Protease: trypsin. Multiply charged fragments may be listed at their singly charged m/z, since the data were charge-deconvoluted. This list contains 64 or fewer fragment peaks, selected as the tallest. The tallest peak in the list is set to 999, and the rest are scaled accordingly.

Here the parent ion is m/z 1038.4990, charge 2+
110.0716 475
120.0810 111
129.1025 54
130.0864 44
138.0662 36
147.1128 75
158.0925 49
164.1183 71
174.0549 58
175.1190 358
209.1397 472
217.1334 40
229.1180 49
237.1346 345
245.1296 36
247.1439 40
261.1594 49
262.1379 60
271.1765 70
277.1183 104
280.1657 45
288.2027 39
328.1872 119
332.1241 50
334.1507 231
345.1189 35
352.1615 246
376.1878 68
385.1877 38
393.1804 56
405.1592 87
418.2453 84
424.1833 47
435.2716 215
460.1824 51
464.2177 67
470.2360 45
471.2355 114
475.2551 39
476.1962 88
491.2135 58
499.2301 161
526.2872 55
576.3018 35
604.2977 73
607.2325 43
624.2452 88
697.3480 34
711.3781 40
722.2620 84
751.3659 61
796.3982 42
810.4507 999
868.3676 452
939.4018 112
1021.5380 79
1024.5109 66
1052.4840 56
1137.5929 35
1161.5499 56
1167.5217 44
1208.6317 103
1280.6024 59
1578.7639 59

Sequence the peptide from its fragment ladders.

The neutral mass of the precursor (m/z 1038.4990, 2+) is 2074.983 Da.

Starting from water plus a proton (19.018), the y series reads from the C-terminus:
y1 147.1128: +128.0950 = K
y2 262.1379: +115.0251 = D
y3 393.1804: +131.0425 = M
y4 464.2177: +71.0373 = A
y5 624.2452: +160.0275 = C(+57.02)
y7 868.3676: +244.1224 = a gap that could be F + P, or L/I + M
y8 939.4018: +71.0342 = A
y9 1052.4840: +113.0822 = L/I
y10 1167.5217: +115.0377 = D
y11 1280.6024: +113.0807 = L/I
Gap from the last y ion to MH+: 795.39 = a gap (residues unknown)

b fragments, read from the N-terminus, starting with one proton (1.007):
b2 237.1346: +236.1273 = a gap that could be H + V
b3 352.1615: +115.0269 = D
b4 499.2301: +147.0686 = F
b? 796.3982: +297.1681 = a gap (residues unknown)
b? 1024.5109: +228.1127 = a gap that could be D + L/I, or E + V, or M + P
b? 1137.5929: +113.0820 = L/I
b? 1208.6317: +71.0388 = A

Putting the steps together: [236.1273 Da]DF[297.1681 Da]LDLA[244.1224 Da]C(cam)AMDK. This is not a full sequence. I and L are not distinguished.

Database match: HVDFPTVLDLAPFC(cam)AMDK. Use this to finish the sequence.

236.1273 Da is HV, whose residues add up to 236.127.
297.1681 Da is PTV, whose residues add up to 297.169.
244.1224 Da is PF, whose residues add up to 244.121.
Calculated mass 2074.986 Da; observed 2074.983 Da.

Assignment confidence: firm, 99%
Annotation: 110.07 -> imm H, 120.08 -> imm F, 129.10 -> y1-H2O, 130.09 -> y1-NH3, 147.11 -> y1, 209.14 -> a2, 217.13 -> internal-FP-CO, 229.12 -> internal-LD, 237.13 -> b2, 245.13 -> internal-FP, 262.14 -> y2, 328.19 -> internal-VLD, 334.15 -> b3-H2O, 352.16 -> b3, 393.18 -> y3, 405.16 -> internal-PFC(cam), 464.22 -> y4, 471.24 -> a4, 476.20 -> internal-APFC(cam), 499.23 -> b4, 526.29 -> internal-PTVLD, 607.23 -> internal-PFC(cam)AM, 624.25 -> y5, 722.26 -> internal-PFC(cam)AMD, 796.40 -> b7, 868.37 -> y7, 939.40 -> y8, 1024.51 -> b9, 1052.48 -> y9, 1137.59 -> b10, 1167.52 -> y10, 1208.63 -> b11, 1280.60 -> y11